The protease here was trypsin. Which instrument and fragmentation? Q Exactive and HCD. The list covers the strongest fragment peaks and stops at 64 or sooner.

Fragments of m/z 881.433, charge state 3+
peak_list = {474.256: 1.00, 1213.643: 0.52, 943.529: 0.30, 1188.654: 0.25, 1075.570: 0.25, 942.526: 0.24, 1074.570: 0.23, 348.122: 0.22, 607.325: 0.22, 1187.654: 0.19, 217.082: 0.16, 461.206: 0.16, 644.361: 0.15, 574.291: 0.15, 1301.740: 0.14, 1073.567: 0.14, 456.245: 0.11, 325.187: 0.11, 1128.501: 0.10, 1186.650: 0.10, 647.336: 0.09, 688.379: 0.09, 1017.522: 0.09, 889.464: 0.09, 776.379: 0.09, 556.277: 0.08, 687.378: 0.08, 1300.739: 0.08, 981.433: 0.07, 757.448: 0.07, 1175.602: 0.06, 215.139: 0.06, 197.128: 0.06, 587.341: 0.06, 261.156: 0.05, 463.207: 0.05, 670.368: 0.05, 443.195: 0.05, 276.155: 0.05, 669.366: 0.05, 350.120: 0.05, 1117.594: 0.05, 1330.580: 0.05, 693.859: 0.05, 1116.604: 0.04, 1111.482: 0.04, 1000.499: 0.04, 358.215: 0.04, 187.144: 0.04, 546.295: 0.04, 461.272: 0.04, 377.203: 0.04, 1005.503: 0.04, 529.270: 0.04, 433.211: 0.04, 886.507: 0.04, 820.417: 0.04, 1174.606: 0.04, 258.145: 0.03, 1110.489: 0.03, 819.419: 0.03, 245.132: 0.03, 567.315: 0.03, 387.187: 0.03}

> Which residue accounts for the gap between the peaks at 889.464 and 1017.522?
With a residue mass of 128.059, glutamine (Q) matches the gap of 128.058.

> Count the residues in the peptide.
23 amino acid residues.

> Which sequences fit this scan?
TLINTYC[Carbamidomethyl]DFMAVPVQLEGETVNK
ID confidence: 0.99
Competing matches: none close

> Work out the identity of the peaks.
a2 (187.14), b2-H2O (197.13), b2 (215.14), y2 (261.16), PVQ internal (325.19), GETV internal (387.19), y4 (461.27), PVQLE internal (567.32), y11++ (607.33), y6 (647.34), y7 (776.38), y8 (889.46), b8 (981.43), y9-NH3 (1000.50), y9 (1017.52), b9-H2O (1110.49), b9-NH3 (1111.48), b9 (1128.50), y11 (1213.64), b11 (1330.58)
Probable second peptide in the scan: SEMLLLMGQLGIPTEK, charge 2, m/z 880.47; its peaks: b2 (217.08), y2 (276.16), b3 (348.12), y3 (377.20), b4 (461.21), y4 (474.26), b5 (574.29), y5 (587.34), y6 (644.36), b6 (687.38), y7 (757.45), y9 (942.53), y10 (1073.57), y11 (1186.65)